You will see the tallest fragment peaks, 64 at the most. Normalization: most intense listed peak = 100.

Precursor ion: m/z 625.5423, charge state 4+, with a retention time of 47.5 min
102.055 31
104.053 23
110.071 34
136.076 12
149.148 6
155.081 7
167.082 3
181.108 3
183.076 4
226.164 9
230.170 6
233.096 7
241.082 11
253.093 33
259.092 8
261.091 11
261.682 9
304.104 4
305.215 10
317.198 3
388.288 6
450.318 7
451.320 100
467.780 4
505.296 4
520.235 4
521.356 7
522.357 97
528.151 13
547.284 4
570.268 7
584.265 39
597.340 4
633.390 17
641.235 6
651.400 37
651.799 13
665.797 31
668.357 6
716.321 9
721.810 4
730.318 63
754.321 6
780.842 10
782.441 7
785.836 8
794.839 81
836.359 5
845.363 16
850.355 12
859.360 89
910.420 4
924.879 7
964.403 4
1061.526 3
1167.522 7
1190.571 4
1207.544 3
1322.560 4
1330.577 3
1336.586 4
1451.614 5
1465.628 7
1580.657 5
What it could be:
#1 HDC(+57.02)DLLREQYEEEMEAK(+304.21), probability 99%
Formula: C98[13C]7H164N26[15N]2O38S2
Precursor mass error: +0.9 ppm
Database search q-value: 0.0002
Protein: Myosin-6 (Myh6, Q02566)
Location: 1340-1356
Observed mass: 2498.140 Da
Residues whose order the peaks leave open: H1-D2, C3-D4
Marked peaks: [(102.055, "immonium E"), (104.053, "immonium M"), (110.071, "immonium H"), (136.076, "immonium Y"), (226.164, "y1^2"), (233.096, "int EM-28"), (241.082, "int EE-18"), (253.093, "b2"), (259.092, "int EE"), (261.091, "int EM"), (261.682, "y2^2"), (305.215, "whole tag"), (317.198, "y3-18^2"), (451.320, "y1"), (520.235, "b8^2"), (522.357, "y2"), (528.151, "b4"), (584.265, "b9^2"), (633.390, "y3-18"), (641.235, "b5"), (651.400, "y3"), (665.797, "b10^2"), (721.810, "b11-17^2"), (730.318, "b11^2"), (754.321, "b6"), (782.441, "y4"), (785.836, "b12-18^2"), (794.839, "b12^2"), (850.355, "b13-18^2"), (859.360, "b13^2"), (910.420, "b7"), (924.879, "b14^2"), (1167.522, "b9"), (1330.577, "b10")]

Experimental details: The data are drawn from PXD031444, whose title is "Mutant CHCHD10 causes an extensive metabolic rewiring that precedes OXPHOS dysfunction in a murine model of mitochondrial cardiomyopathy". Derived from Mus musculus. Experimental condition: material: heart. Digestion was done with trypsin. The mass spectrometer used was Orbitrap Fusion Lumos, with HCD as the fragmentation method.